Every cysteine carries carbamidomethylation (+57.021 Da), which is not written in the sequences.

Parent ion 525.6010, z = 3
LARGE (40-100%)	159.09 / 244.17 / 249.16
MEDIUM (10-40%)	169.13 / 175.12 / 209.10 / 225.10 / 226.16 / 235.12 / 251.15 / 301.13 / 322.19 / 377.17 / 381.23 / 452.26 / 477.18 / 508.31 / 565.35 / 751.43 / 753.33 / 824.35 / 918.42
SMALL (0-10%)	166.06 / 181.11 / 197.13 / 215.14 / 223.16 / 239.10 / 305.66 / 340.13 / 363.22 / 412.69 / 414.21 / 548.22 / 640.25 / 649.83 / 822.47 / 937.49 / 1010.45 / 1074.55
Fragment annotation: Imm-W at 159.09, internal AH-CO at 181.11, internal AH at 209.10, internal HS at 225.10, y2-H2O at 226.16, internal HP at 235.12, y2 at 244.17, a2 at 249.16, internal YH at 301.13, internal LAH at 322.19, internal SHD at 340.13, y3-H2O at 363.22, b6 2+ at 377.17, y3 at 381.23, b7 2+ at 412.69, b3 at 414.21, y4 at 452.26, internal HSHD at 477.18, y5 at 565.35, y11 2+ at 649.83, y6 at 751.43, b6 at 753.33, y7 at 822.47, y8 at 937.49, b8 at 1010.45, y9 at 1074.55
ID: LYHSHDAWLAHPK, 99%
Modifications: none
Elemental formula: C74H103N21O18
Precursor error: +1.4 ppm
Cleavages seen: 10 of 12
From protein: Egg-specific protein (693022, Q17219)
Protein positions: 496-508
Termini: one end was not made by the enzyme
Order taken from the database: L1-Y2, P12-K13

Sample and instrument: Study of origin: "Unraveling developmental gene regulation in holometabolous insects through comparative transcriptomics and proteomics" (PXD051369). The sample was taken from Bombyx mori. Sample conditions: material: whole animal; time: egg, freshly laid (white); stage: egg. Digestion was done with trypsin. Acquired on Orbitrap Exploris 480 with HCD.